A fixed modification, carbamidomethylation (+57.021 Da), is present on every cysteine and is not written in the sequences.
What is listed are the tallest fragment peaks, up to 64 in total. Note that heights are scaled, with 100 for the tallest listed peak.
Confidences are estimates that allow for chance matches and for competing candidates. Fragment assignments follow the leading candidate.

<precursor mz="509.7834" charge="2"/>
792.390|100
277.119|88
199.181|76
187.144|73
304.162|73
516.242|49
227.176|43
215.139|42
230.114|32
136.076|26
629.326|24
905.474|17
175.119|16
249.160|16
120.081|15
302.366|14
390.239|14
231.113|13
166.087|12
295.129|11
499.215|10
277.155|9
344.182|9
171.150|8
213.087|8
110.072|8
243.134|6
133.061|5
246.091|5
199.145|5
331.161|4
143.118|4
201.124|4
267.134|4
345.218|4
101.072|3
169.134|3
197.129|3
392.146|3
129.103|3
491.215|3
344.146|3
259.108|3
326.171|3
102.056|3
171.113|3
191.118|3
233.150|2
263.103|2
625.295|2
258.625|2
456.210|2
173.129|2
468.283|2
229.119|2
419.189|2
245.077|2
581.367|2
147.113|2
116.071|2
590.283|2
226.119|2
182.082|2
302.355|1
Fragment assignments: 175.119 [y1]; 304.162 [y2]; 419.189 [y3]; 516.242 [y4]; 258.625 [y4++]; 629.326 [y5]; 792.390 [y6]; 905.474 [y7]; 227.176 [b2]; 390.239 [b3]; 499.215 [y4-NH3]; 199.181 [a2]; 213.087 [internal PD]; 245.077 [internal DE]; 249.160 [internal LY-CO]; 277.155 [internal LY]; 326.171 [internal LPD]; 102.056 [immonium E]; 136.076 [immonium Y]
Best candidate: ILYLPDER (very strong)
Chemical formula: C47H75N11O14
Mass error: +2.7 ppm
Explained intensity: 54%
Bond coverage: 7 of 7
Residues the ladder does not order: none

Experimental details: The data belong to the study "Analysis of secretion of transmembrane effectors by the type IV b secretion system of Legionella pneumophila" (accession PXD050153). Sampled organism(s): Legionella pneumophila. The digesting enzyme was trypsin. Instrument and fragmentation method: Q Exactive, HCD.